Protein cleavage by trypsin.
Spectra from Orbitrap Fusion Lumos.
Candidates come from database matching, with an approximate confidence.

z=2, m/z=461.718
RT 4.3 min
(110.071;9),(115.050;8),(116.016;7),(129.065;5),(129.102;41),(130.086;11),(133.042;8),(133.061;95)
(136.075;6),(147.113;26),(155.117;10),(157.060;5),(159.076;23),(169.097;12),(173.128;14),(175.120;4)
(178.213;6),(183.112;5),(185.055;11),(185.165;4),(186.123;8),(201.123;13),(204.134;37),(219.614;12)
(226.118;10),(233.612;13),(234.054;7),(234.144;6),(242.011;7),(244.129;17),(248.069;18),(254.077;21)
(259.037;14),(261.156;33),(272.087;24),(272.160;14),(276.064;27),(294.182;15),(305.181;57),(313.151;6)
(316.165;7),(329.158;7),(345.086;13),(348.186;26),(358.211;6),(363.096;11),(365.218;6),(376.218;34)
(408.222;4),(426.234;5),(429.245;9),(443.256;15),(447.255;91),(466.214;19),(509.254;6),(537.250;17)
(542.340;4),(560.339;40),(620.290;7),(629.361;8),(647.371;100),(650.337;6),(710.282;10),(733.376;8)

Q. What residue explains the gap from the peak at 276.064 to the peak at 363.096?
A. For a gap of 87.032, the match is serine (S), with residue mass 87.032.

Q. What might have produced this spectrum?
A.
  DC[Carbamidomethyl]SIAATGK | confident

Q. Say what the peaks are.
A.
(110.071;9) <unknown>,(115.050;8) <unknown>,(116.016;7) <unknown>,(129.065;5) <unknown>,(129.102;41) <y1-H2O>,(130.086;11) <y1-NH3>,(133.042;8) <immonium C(cam)>,(133.061;95) <unknown>
(136.075;6) <unknown>,(147.113;26) <y1>,(155.117;10) <unknown>,(157.060;5) <unknown>,(159.076;23) <int TG>,(169.097;12) <unknown>,(173.128;14) <int SI-CO>,(175.120;4) <unknown>
(178.213;6) <unknown>,(183.112;5) <int SI-H2O>,(185.055;11) <unknown>,(185.165;4) <unknown>,(186.123;8) <y2-H2O>,(201.123;13) <int SI>,(204.134;37) <y2>,(219.614;12) <unknown>
(226.118;10) <int AAT-H2O>,(233.612;13) <unknown>,(234.054;7) <unknown>,(234.144;6) <unknown>,(242.011;7) <unknown>,(244.129;17) <int AAT>,(248.069;18) <a2>,(254.077;21) <unknown>
(259.037;14) <unknown>,(261.156;33) <unknown>,(272.087;24) <unknown>,(272.160;14) <y6-NH3(2+)>,(276.064;27) <b2>,(294.182;15) <unknown>,(305.181;57) <y3>,(313.151;6) <unknown>
(316.165;7) <unknown>,(329.158;7) <unknown>,(345.086;13) <b3-H2O>,(348.186;26) <unknown>,(358.211;6) <y4-H2O>,(363.096;11) <b3>,(365.218;6) <unknown>,(376.218;34) <y4>
(408.222;4) <unknown>,(426.234;5) <unknown>,(429.245;9) <y5-H2O>,(443.256;15) <unknown>,(447.255;91) <y5>,(466.214;19) <unknown>,(509.254;6) <unknown>,(537.250;17) <unknown>
(542.340;4) <unknown>,(560.339;40) <y6>,(620.290;7) <unknown>,(629.361;8) <y7-H2O>,(647.371;100) <y7>,(650.337;6) <unknown>,(710.282;10) <unknown>,(733.376;8) <unknown>

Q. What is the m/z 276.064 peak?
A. For m/z 276.064, the assignment is b2: the first 2 residues (DC), charge 1+.

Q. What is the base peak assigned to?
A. m/z 647.371 is due to y7, that is, the last 7 residues (SIAATGK), charge 1+.

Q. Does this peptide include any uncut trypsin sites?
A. Zero missed sites.